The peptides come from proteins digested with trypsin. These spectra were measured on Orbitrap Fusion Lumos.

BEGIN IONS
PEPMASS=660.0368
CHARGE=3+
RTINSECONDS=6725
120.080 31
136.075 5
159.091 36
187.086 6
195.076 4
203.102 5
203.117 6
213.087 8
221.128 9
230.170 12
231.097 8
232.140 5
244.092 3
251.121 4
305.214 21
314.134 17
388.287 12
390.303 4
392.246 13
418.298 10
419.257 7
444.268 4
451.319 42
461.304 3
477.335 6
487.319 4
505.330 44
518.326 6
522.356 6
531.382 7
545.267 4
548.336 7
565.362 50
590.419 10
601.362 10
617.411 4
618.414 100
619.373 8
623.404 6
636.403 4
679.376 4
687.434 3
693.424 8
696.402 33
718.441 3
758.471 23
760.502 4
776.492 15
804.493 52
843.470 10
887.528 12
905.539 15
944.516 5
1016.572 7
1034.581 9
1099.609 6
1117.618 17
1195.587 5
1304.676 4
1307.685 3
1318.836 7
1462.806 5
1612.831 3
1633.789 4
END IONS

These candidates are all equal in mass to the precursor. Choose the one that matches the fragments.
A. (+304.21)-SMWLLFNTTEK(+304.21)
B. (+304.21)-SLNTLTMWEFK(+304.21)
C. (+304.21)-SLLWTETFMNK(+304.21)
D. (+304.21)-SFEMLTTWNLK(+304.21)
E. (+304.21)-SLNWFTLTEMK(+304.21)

Candidate C, (+304.21)-SLLWTETFMNK(+304.21). Matched b and y ions per candidate: 2 for A, 4 for B, 11 for C, 2 for D and 4 for E.

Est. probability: 99%
Fragment matches:
mz,ion
120.080,Imm-F
159.091,Imm-W
203.102,internal TE-CO
213.087,internal TE-H2O
231.097,internal TE
305.214,tag ion
392.246,b1
451.319,y1
477.335,a2
487.319,b2-H2O
505.330,b2
548.336,y2-NH3
565.362,y2
590.419,a3
618.414,b3
679.376,y3-NH3
696.402,y3
776.492,a4
804.493,b4
843.470,y4
887.528,b5-H2O
905.539,b5
944.516,y5
1016.572,b6-H2O
1034.581,b6
1117.618,b7-H2O